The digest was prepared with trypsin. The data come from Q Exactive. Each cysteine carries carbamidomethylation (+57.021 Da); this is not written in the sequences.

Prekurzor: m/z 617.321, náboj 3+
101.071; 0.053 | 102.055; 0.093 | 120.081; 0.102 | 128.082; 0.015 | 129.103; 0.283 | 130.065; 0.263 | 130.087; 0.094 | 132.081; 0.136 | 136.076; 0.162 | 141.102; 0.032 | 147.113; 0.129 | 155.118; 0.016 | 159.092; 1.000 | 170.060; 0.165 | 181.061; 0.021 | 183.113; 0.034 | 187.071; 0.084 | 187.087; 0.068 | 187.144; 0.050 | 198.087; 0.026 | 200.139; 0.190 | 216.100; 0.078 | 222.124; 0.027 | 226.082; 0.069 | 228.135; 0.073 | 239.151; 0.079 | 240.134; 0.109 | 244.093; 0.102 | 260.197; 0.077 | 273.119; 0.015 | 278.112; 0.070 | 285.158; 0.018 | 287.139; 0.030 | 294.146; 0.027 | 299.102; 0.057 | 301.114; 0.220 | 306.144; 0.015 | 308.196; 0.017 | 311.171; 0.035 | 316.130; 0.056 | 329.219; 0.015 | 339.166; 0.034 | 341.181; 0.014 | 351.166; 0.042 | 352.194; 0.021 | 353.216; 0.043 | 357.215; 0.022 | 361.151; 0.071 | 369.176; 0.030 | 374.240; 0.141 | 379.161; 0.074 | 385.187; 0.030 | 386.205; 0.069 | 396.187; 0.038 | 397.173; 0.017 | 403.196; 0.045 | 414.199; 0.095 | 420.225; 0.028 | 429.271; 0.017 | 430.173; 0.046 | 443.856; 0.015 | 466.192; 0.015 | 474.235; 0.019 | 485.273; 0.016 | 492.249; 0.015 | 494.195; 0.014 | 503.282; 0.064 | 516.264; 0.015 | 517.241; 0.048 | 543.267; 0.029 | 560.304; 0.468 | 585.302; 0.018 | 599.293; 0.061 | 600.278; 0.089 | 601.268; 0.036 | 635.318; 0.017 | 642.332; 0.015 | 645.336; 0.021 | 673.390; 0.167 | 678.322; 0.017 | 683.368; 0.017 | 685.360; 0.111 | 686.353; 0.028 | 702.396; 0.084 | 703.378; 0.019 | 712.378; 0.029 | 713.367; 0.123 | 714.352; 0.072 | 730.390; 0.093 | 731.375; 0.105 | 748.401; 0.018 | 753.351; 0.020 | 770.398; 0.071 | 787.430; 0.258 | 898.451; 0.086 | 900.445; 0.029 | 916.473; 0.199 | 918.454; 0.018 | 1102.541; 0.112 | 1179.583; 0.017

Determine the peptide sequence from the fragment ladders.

The precursor appears at m/z 617.321 with charge 3+; its neutral mass is 1848.941 Da.

y ladder as read from the C-terminus, with water plus a proton (19.018) as the base:
y1 147.113: +128.095 = K
y2 260.197: +113.084 = L/I
y3 374.240: +114.043 = N
y4 503.282: +129.042 = E
y5 560.304: +57.022 = G
y6 673.390: +113.086 = L/I
y7 787.430: +114.040 = N
y8 916.473: +129.043 = E
Delta mass, final y ion to intact peptide (MH+): 933.48 = residues left unassigned

b ions in order from the N-terminus, measured from a proton (1.007):
b? 420.225: +419.218 = residues left unassigned
b? 635.318: +215.093 = a gap, perhaps N + T, or Q + S
b? 748.401: +113.083 = L/I

Across the two ladders, b 748.401 to the complement of y 916.473: 186.08 = W

Putting the steps together: [419.218 Da][215.093 Da]LWENLGENLK. This is not a full sequence. L is written for L/I.

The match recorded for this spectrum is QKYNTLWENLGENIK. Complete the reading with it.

419.218: QKY, 419.217 by calculation
215.093: NT, 215.091 by calculation
The whole peptide comes to 1848.937 Da, against 1848.941 measured.

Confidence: 99%
Explained peaks:
147.113 → y1
260.197 → y2
374.240 → y3
503.282 → y4
560.304 → y5
673.390 → y6
787.430 → y7
916.473 → y8
420.225 → b3
635.318 → b5
748.401 → b6
129.103 → y1-H2O
130.087 → y1-NH3
357.215 → y3-NH3
485.273 → y4-H2O
770.398 → y7-NH3
239.151 → b2-H2O
240.134 → b2-NH3
403.196 → b3-NH3
517.241 → b4-NH3
730.390 → b6-H2O
731.375 → b6-NH3
101.071 → a1
187.071 → int GE
200.139 → int NL-CO
226.082 → int EN-H2O
228.135 → int NL
244.093 → int EN
278.112 → int YN
285.158 → int NLG
301.114 → int GEN
316.130 → int WE
361.151 → int YNT-H2O
379.161 → int YNT
414.199 → int ENLG
430.173 → int WEN
492.249 → int YNTL
102.055 → imm(E)
136.076 → imm(Y)
159.092 → imm(W)